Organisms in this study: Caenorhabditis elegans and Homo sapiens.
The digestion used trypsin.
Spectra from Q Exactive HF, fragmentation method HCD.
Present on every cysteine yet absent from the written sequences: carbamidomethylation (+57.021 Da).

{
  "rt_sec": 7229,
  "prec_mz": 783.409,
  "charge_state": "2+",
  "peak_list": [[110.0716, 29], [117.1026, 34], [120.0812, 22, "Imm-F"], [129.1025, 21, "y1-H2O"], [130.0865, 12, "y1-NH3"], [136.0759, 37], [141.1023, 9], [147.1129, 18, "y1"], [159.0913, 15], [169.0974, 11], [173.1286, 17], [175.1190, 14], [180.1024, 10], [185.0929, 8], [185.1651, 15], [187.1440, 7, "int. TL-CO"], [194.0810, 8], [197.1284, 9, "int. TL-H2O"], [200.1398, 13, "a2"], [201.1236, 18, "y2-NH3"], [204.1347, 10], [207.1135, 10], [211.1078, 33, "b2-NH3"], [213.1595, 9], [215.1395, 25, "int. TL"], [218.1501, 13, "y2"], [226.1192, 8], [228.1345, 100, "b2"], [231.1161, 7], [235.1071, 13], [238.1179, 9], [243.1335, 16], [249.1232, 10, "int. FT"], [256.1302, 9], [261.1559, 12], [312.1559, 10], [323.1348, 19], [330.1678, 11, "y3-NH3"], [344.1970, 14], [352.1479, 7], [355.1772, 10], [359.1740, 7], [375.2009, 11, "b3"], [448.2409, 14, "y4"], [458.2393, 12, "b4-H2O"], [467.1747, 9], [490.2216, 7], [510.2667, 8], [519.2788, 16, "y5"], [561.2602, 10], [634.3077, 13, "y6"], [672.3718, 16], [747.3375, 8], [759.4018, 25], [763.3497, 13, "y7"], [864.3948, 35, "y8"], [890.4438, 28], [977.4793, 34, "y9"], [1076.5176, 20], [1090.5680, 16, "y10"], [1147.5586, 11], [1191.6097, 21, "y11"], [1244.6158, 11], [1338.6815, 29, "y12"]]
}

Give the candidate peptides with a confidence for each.
VQFTLLTEDATEAK
Conf.: firm, 99%
Alternative assignments: n/a

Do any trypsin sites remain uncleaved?
The peptide contains none.